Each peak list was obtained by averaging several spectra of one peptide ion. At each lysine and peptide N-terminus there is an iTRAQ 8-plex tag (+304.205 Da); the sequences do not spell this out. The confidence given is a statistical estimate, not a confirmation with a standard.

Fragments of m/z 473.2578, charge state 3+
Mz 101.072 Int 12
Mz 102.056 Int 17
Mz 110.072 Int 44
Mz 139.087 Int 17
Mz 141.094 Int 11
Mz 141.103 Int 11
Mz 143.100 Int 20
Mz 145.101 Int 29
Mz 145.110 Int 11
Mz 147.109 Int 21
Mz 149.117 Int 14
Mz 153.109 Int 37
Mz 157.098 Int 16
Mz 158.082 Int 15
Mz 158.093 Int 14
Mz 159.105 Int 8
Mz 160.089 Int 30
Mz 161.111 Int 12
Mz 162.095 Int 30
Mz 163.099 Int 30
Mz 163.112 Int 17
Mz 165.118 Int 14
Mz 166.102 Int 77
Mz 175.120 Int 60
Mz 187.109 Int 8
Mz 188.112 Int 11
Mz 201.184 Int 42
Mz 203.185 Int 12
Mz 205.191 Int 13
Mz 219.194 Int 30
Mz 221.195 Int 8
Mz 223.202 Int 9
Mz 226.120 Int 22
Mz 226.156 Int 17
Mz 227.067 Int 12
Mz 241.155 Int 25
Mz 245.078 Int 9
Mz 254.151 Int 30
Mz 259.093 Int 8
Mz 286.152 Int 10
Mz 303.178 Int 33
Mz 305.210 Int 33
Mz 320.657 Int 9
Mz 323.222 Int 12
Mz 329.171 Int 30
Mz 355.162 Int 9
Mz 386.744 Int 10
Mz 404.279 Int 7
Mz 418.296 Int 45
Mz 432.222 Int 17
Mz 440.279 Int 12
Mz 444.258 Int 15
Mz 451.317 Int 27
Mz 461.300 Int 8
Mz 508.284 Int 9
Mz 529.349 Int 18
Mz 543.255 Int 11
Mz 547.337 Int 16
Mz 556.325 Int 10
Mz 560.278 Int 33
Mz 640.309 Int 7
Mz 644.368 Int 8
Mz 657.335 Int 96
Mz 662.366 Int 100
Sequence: IEDVPQEQR
Confidence in the match: almost certain, 99%
Calculated mass: 1416.7516 Da
Taxon: Escherichia coli
Matched peaks:
Mz 101.072 Int 12 = Imm-Q
Mz 102.056 Int 17 = Imm-E
Mz 110.072 Int 44 = ?
Mz 139.087 Int 17 = ?
Mz 141.094 Int 11 = ?
Mz 141.103 Int 11 = ?
Mz 143.100 Int 20 = ?
Mz 145.101 Int 29 = ?
Mz 145.110 Int 11 = ?
Mz 147.109 Int 21 = ?
Mz 149.117 Int 14 = ?
Mz 153.109 Int 37 = ?
Mz 157.098 Int 16 = ?
Mz 158.082 Int 15 = ?
Mz 158.093 Int 14 = y1-NH3
Mz 159.105 Int 8 = ?
Mz 160.089 Int 30 = ?
Mz 161.111 Int 12 = ?
Mz 162.095 Int 30 = ?
Mz 163.099 Int 30 = ?
Mz 163.112 Int 17 = ?
Mz 165.118 Int 14 = ?
Mz 166.102 Int 77 = ?
Mz 175.120 Int 60 = y1
Mz 187.109 Int 8 = ?
Mz 188.112 Int 11 = ?
Mz 201.184 Int 42 = ?
Mz 203.185 Int 12 = ?
Mz 205.191 Int 13 = ?
Mz 219.194 Int 30 = ?
Mz 221.195 Int 8 = ?
Mz 223.202 Int 9 = ?
Mz 226.120 Int 22 = ?
Mz 226.156 Int 17 = ?
Mz 227.067 Int 12 = ?
Mz 241.155 Int 25 = ?
Mz 245.078 Int 9 = ?
Mz 254.151 Int 30 = ?
Mz 259.093 Int 8 = ?
Mz 286.152 Int 10 = y2-NH3
Mz 303.178 Int 33 = y2
Mz 305.210 Int 33 = cleaved tag
Mz 320.657 Int 9 = y5-NH3 2+
Mz 323.222 Int 12 = ?
Mz 329.171 Int 30 = y5 2+
Mz 355.162 Int 9 = internal PQE
Mz 386.744 Int 10 = ?
Mz 404.279 Int 7 = ?
Mz 418.296 Int 45 = b1
Mz 432.222 Int 17 = y3
Mz 440.279 Int 12 = ?
Mz 444.258 Int 15 = ?
Mz 451.317 Int 27 = ?
Mz 461.300 Int 8 = ?
Mz 508.284 Int 9 = ?
Mz 529.349 Int 18 = ?
Mz 543.255 Int 11 = y4-NH3
Mz 547.337 Int 16 = b2
Mz 556.325 Int 10 = ?
Mz 560.278 Int 33 = y4
Mz 640.309 Int 7 = y5-NH3
Mz 644.368 Int 8 = b3-H2O
Mz 657.335 Int 96 = y5
Mz 662.366 Int 100 = b3

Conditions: The sample derives from Escherichia coli. Fragmentation was carried out by HCD.